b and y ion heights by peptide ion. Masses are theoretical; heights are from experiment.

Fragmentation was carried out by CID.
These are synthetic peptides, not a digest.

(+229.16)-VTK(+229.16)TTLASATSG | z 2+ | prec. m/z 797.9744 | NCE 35
329.2386 4 b1
430.2863 2 b2
551.8654 38 b6(2+)
587.3840 44 b7(2+)
630.9000 77 b8(2+)
666.4186 50 b9(2+)
716.9424 100 b10(2+)
760.4584 24 b11(2+)
787.5442 2 b3
888.5919 3 b4
989.6395 4 b5
1102.7236 9 b6
1165.6626 2 y10
1173.7607 10 b7
1260.7927 3 b8
1266.7102 7 y11
1331.8298 3 b9

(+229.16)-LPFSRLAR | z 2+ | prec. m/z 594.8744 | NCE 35
175.1190 8 y1
246.1561 3 y2
343.2543 84 b1
359.2401 7 y3
415.7579 15 b5(2+)
423.7509 27 y7(2+)
440.3070 1 b2
472.3000 6 b6(2+)
507.8185 21 b7(2+)
515.3412 3 y4
587.3754 100 b3
602.3733 3 y5
674.4075 5 b4
749.4417 2 y6
830.5086 16 b5
846.4944 87 y7
943.5927 3 b6
1014.6298 31 b7

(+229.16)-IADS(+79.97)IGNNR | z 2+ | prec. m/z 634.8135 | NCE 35
230.6168 15 y4(2+)
287.1588 1 y5(2+)
289.1619 5 y2
343.2543 19 b1
370.6580 1 y6(2+)
403.2048 7 y3
414.2914 10 b2
428.1714 2 y7(2+)
460.2263 31 y4
463.6900 5 y8(2+)
529.3184 100 b3
573.3104 71 y5
696.3167 5 b4
740.3087 47 y6
809.4008 1 b5
855.3356 3 y7
866.4222 6 b6
926.3727 8 y8
980.4651 8 b7
1094.5081 6 b8

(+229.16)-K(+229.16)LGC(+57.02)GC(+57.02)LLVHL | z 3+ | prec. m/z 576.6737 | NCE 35
269.1608 11 y2
368.2292 2 y3
487.7965 1 b5(2+)
624.3539 23 b7(2+)
680.8959 67 b8(2+)
730.4301 100 b9(2+)
798.9595 1 b10(2+)